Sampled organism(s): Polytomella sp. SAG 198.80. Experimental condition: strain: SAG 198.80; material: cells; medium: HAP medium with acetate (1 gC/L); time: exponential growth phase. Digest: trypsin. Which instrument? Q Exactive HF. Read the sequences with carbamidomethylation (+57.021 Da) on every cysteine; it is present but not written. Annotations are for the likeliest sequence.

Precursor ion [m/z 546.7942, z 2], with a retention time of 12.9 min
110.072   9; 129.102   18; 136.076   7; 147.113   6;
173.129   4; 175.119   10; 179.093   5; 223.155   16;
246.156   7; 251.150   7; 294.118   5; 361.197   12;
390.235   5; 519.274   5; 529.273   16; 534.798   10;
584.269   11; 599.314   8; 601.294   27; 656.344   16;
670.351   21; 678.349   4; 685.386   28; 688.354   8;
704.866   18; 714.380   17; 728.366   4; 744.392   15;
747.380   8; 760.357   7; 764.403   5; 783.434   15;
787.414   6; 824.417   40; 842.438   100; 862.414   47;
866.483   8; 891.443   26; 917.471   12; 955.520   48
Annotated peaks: [(175.119, "y1 +R"), (246.156, "y2 +A"), (601.294, "y5 +PEE"), (714.380, "y6 +L"), (842.438, "y7 +Q"), (955.520, "y8 +I"), (251.150, "b2 +HI"), (584.269, "y5-NH3"), (361.197, "b3-H2O"), (223.155, "a2"), (110.072, "imm(H)")]
Interpretation: HIQLPEEAR (prob. 99%)
Modifications: none
Error: +1.4 ppm
Share of listed intensity explained: 41%
Protein: Clp R domain-containing protein (PPAR00522_LOCUS14104, A0A7S0V3A7)
Protein positions: 442-450
Neutral mass: 1091.574 Da
Residues the ladder does not order: P5-E7